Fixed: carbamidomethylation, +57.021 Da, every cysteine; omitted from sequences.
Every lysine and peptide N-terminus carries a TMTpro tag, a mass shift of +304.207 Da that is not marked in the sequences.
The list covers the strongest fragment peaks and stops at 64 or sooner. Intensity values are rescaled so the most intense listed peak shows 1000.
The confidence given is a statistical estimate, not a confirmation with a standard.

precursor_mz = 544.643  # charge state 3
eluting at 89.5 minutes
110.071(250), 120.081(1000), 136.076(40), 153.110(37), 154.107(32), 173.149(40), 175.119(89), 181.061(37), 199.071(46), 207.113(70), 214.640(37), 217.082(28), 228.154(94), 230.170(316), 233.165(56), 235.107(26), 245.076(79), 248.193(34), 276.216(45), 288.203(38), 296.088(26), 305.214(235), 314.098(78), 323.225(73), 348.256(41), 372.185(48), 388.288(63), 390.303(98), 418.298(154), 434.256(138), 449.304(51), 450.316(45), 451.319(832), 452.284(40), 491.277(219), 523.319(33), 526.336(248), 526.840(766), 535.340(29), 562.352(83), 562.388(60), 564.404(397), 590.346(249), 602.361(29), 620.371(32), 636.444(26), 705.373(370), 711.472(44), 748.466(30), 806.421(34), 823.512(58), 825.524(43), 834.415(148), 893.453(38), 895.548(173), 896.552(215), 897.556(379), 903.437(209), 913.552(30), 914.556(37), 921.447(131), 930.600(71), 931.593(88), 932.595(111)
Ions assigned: y1 at 451.319 | y2 at 564.404 | y3 at 711.472 | b1 at 434.256 | b2 at 491.277 | b3 at 590.346 | b4 at 705.373 | b5 at 834.415 | b6 at 921.447 | b6-18 at 903.437 | a3 at 562.352 | a5 at 806.421 | a6 at 893.453 | ES-18 internal at 199.071 | SF-28 internal at 207.113 | ES internal at 217.082 | SF internal at 235.107 | DE internal at 245.076 | immonium F at 120.081 | tag ion at 305.214
Top hit: EGVDESFIK - very strong
PTMs: only the fixed ones
Chemical formula: C61[13C]14H120N12[15N]4O23
Calculated mass: 1630.9063 Da
Share of listed intensity explained: 50%
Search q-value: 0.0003
From protein: HEAT repeat-containing protein 1 (HEATR1, Q9H583)
Taxon: Homo sapiens
Precursor neutral mass: 1630.907 Da
Order not fixed by the main ion series: none

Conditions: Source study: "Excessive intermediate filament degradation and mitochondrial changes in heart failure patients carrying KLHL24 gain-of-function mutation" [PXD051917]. Sample species: Homo sapiens. The protease here was trypsin. Mass spectrometer: Orbitrap Exploris 480. Fragmentation method: HCD.